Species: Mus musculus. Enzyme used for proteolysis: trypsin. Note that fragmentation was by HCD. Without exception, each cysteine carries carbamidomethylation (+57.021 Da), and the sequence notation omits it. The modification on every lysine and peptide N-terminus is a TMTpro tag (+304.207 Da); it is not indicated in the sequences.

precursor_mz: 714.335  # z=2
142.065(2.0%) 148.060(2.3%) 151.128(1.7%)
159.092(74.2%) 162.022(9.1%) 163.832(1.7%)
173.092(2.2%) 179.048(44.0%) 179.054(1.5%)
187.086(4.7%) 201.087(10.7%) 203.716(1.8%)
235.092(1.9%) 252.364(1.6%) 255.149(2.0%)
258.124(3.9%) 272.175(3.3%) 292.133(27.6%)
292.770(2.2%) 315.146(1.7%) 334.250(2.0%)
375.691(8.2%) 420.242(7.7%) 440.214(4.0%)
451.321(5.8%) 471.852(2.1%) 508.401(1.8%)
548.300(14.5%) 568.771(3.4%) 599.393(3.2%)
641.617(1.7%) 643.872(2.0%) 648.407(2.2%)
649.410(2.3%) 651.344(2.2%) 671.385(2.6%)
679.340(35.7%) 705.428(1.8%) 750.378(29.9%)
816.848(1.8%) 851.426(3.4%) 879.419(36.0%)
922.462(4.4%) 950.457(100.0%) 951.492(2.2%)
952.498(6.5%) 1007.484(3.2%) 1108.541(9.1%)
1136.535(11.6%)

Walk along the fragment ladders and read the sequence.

The precursor at m/z 714.335, charge 2+, has a neutral mass of 1426.655 Da.

b ladder, read from the N-terminal end, beginning with a proton (1.007):
b1 420.242: +419.235 = D with the terminal +304.21
b 548.300: +128.058 = a gap consistent with Q, or A + G
b 679.340: +131.040 = M
b 750.378: +71.038 = A
b 879.419: +129.041 = E
b 950.457: +71.038 = A
b 1136.535: +186.078 = W
From the final b ion to the whole peptide (MH+ minus water): 273.12 = a gap consistent with C(+57.02) + L/I, or S + W

The steps fix D(128.058 Da)MAEAW(273.12 Da), where a mass stands for residues that they leave open.

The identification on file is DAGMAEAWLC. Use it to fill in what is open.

128.058 = AG (calculated 128.059)
273.12 = LC(+57.02) (calculated 273.115)
The whole peptide comes to 1426.655 Da, against 1426.655 measured.

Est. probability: 99%
Fragment matches: 159.092 Imm-W, 173.092 int(AE-CO), 179.048 y1, 201.087 int(AE), 258.124 int(AW), 292.133 y2, 420.242 b1, 548.300 b3, 651.344 a4, 679.340 b4, 750.378 b5, 851.426 a6, 879.419 b6, 922.462 a7, 950.457 b7, 1108.541 a8, 1136.535 b8